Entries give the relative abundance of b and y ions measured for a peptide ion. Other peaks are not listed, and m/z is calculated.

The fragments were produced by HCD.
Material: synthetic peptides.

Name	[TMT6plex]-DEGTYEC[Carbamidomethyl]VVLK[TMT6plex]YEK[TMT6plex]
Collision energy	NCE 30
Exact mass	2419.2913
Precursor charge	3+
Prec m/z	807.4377
mass/charge, RelativeIntensity, Ion
345.197, 71, b1
376.276, 100, y1
474.240, 51, b2
505.318, 51, y2
513.323, 48, y4^2
531.261, 14, b3
569.865, 68, y5^2
619.400, 45, y6^2
632.309, 36, b4
668.382, 99, y3
668.934, 11, y7^2
748.949, 47, y8^2
795.372, 34, b5
813.470, 18, y9^2
876.966, 79, b11^2
895.002, 16, y10^2
924.415, 49, b6
945.526, 11, y11^2
958.497, 25, b12^2
974.037, 39, y12^2
1023.019, 35, b13^2
1025.640, 38, y4
1038.558, 29, y13^2
1084.445, 33, b7
1138.724, 30, y5
1183.514, 26, b8
1237.792, 19, y6
1282.582, 25, b9
1395.666, 10, b10

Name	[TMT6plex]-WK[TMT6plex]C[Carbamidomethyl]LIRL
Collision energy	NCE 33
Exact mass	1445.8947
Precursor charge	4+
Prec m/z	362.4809
mass/charge, RelativeIntensity, Ion
132.102, 5, y1
288.203, 70, y2
401.287, 100, y3
439.274, 2, b6^3
467.273, 43, b3^2
514.371, 28, y4
523.815, 17, b4^2
580.357, 6, b5^2

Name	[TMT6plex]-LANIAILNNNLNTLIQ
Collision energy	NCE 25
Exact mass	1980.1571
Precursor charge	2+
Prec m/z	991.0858
mass/charge, RelativeIntensity, Ion
147.076, 22, y1
260.160, 46, y2
343.254, 7, b1
373.245, 9, y3
414.291, 4, b2
474.292, 9, y4
528.334, 4, b3
588.335, 7, y5
712.456, 41, b5
825.540, 100, b6
938.624, 50, b7
1052.667, 22, b8
1156.632, 4, y10
1166.709, 13, b9
1280.752, 20, b10
1393.836, 35, b11
1507.879, 11, b12
1608.927, 9, b13
1722.011, 9, b14

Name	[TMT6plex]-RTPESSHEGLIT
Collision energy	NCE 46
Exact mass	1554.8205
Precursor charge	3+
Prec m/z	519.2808
mass/charge, RelativeIntensity, Ion
120.066, 10, y1
193.639, 3, b1^2
233.150, 6, y2
244.163, 3, b2^2
357.211, 15, b4^2
386.271, 11, b1
400.727, 19, b5^2
444.243, 92, b6^2
487.319, 3, b2
512.772, 100, b7^2
577.294, 30, b8^2
605.804, 51, b9^2
713.414, 11, b4
800.446, 10, b5
887.478, 43, b6
1024.537, 2, b7

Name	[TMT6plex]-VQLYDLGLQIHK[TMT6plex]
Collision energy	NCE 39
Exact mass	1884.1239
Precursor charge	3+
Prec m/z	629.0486
mass/charge, RelativeIntensity, Ion
257.171, 74, y2^2
313.713, 11, y3^2
329.239, 16, b1
376.276, 90, y1
377.742, 3, y4^2
434.284, 3, y5^2
457.297, 28, b2
462.795, 4, y6^2
513.335, 100, y2
519.337, 4, y7^2
570.381, 31, b3
626.419, 27, y3
733.445, 9, b4
754.477, 9, y4
848.472, 54, b5
867.561, 2, y5
924.583, 4, y6
961.556, 11, b6
1018.577, 40, b7
1131.661, 10, b8
1259.720, 5, b9

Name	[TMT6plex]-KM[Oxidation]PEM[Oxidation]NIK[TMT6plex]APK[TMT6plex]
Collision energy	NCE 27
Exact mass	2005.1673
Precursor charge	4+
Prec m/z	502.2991
mass/charge, RelativeIntensity, Ion
237.168, 5, y2^2
253.154, 6, b2^2
366.202, 9, b4^2
376.276, 8, y1
439.719, 8, b5^2
451.315, 40, y4^2
473.328, 38, y2
488.277, 4, b8^3
496.741, 4, b6^2
501.299, 82, y9^3
505.301, 100, b2
507.857, 9, y5^2
544.366, 9, y3
553.283, 11, b7^2
564.879, 35, y6^2
638.397, 56, y7^2
702.918, 6, y8^2
751.444, 46, y9^2

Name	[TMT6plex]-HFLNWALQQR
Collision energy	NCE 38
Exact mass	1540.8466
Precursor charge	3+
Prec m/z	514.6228
mass/charge, RelativeIntensity, Ion
175.119, 21, y1
184.118, 4, b1^2
257.652, 15, b2^2
272.664, 2, y4^2
303.178, 12, y2
314.194, 8, b3^2
367.229, 100, b1
371.216, 25, b4^2
431.236, 33, y3
464.256, 5, b5^2
514.298, 69, b2
544.320, 70, y4
615.357, 62, y5
627.382, 20, b3
741.424, 39, b4
801.437, 17, y6
915.480, 12, y7
927.504, 2, b5

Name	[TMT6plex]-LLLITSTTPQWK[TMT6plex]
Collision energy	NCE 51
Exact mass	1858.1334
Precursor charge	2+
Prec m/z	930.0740
mass/charge, RelativeIntensity, Ion
343.254, 100, b1
376.276, 15, y1
456.338, 71, b2
562.355, 10, y2
569.422, 35, b3
682.506, 9, b4
690.414, 2, y3
783.554, 2, b5
787.466, 4, y4

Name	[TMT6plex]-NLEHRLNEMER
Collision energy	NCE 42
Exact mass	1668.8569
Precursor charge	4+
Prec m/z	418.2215
mass/charge, RelativeIntensity, Ion
175.119, 58, y1
293.838, 2, b5^3
304.162, 18, y2
344.213, 100, b1
362.203, 2, b4^2
405.196, 2, y9^3
435.202, 13, y3
440.254, 5, b5^2
457.297, 24, b2
474.240, 4, y7^2
542.769, 12, y8^2
553.817, 3, b7^2
564.245, 4, y4
586.340, 14, b3
607.291, 2, y9^2
618.338, 2, b8^2
723.399, 2, b4
791.372, 8, y6